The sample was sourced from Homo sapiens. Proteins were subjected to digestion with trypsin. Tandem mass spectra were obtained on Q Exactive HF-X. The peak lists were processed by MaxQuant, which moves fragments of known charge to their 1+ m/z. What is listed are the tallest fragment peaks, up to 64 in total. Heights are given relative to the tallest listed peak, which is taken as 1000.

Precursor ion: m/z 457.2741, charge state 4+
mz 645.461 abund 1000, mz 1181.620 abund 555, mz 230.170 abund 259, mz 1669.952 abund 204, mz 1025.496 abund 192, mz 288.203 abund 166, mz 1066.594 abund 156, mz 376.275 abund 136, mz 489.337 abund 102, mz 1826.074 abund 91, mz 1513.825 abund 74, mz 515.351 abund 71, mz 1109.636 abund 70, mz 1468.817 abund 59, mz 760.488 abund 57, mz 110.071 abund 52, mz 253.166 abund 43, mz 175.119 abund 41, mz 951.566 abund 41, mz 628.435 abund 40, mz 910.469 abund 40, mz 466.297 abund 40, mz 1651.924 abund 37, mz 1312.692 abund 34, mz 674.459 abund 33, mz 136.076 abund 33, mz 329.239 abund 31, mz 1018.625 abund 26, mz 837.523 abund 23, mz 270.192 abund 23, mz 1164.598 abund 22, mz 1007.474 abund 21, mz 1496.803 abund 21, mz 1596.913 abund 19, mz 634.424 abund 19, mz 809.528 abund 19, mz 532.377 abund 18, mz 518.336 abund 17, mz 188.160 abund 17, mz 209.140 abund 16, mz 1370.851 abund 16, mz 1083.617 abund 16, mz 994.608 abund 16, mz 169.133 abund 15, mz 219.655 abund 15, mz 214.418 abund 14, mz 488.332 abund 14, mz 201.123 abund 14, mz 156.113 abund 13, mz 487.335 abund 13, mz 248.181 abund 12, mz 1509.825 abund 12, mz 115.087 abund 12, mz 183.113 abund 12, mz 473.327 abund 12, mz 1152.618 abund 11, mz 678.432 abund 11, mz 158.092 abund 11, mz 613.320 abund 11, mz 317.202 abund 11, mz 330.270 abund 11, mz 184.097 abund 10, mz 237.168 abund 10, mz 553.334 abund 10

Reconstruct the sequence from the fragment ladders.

The neutral mass of the precursor (m/z 457.2741, 4+) is 1825.067 Da.

Stepping through the y ions from the C-terminus, beginning from water plus a proton (19.018):
y1 376.275: +357.257 = K(+229.16)
y2 532.377: +156.102 = R
y3 645.461: +113.084 = L/I
y4 760.488: +115.027 = D
y(n) 1152.618: +392.130 = residues not identified by this step
MH+ - last y ion: 673.46 = a gap consistent with K(+229.16) + S, after taking off the terminal +229.16

b series, reading in from the N-terminus, initial value a proton (1.007):
b1 317.202: +316.195 = S with the terminal +229.16
b2 674.459: +357.257 = K(+229.16)
b3 837.523: +163.064 = Y
b4 951.566: +114.043 = N
b5 1066.594: +115.028 = D
b6 1181.620: +115.026 = D
From the last b ion up to MH+ less water: 626.44 = residues not identified by this step

Match = [+229.1629]-SK[+229.1629]YNDDIRK[+229.1629], mass (calc.) = 1825.067 Da. These steps cannot tell L from I.

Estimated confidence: 99%
Marked peaks: Imm-Y (136.076), intact tag (230.170), internal IR (270.192), b1 (317.202), y1 (376.275), y2-NH3 (515.351), y2 (532.377), y3-NH3 (628.435), y3 (645.461), b2 (674.459), y4 (760.488), a3 (809.528), b3 (837.523), b4 (951.566), b5 (1066.594), y7 (1152.618), b6-NH3 (1164.598), b6 (1181.620), precursor (1826.074)